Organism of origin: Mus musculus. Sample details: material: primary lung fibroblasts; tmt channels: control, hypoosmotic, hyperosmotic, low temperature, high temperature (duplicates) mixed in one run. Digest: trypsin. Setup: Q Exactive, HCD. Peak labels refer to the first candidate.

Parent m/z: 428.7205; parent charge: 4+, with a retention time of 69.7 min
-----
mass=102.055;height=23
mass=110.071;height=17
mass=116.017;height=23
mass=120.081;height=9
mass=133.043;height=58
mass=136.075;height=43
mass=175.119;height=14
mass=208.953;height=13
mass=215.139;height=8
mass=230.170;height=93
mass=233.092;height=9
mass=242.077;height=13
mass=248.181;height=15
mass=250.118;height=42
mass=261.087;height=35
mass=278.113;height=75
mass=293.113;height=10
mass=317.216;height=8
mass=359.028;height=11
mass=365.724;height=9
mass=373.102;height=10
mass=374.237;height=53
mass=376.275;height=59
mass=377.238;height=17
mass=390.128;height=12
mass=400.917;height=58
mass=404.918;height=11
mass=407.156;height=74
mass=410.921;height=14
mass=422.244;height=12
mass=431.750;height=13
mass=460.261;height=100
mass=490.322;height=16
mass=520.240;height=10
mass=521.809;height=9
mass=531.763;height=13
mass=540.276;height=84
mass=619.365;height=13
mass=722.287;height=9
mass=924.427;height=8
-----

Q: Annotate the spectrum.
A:
- y1+ +K(tmt), 376.28
- y3++ +TR, 317.22
- y4++ +N, 374.24
- y5++ +D, 431.75
- y6++ +G, 460.26
- y7++ +C(cam), 540.28
- b2+ +NY, 278.11
- b3+ +E, 407.16
- b4+ +L, 520.24
- y4-NH3++, 365.72
- y7-NH3++, 531.76
- b2-NH3+, 261.09
- b3-NH3+, 390.13
- a2+, 250.12
- int(YE), 293.11
- immonium E, 102.06
- immonium C(cam), 133.04
- immonium Y, 136.08
- tag ion, 230.17

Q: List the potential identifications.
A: NYELLC(cam)GDNTRK(tmt) (confidence 99%)

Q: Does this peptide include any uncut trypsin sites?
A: 1 skipped, after R11.

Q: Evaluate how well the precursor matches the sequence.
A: We calculate m/z 428.7213, so the error is -1.9 ppm.

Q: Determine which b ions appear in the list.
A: b2, b3 and b4.

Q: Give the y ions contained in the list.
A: y1, y3, y4, y5, y6 and y7.